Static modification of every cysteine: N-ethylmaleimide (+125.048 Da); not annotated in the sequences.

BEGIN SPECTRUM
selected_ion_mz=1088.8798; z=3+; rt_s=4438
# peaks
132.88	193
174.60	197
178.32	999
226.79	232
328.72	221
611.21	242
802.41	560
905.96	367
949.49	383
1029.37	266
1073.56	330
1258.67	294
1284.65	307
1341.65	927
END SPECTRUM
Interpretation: IRQTNVQEGEAGGITQQIGATYFPMDAIQK, weak, 60% / none of these, weak, 40%
Neutral mass: 3263.618 Da
Peak annotations:
mz,ion
1341.65,y(12)
802.41,y(7)
949.49,y(8)
905.96,b(17)(2+)
1284.65,y(11)

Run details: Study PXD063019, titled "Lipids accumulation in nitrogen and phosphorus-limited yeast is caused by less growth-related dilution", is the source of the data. Species listed for the study: Yarrowia lipolytica and Rhodotorula toruloides. Protein digestion was performed with trypsin. Fragmentation type: HCD.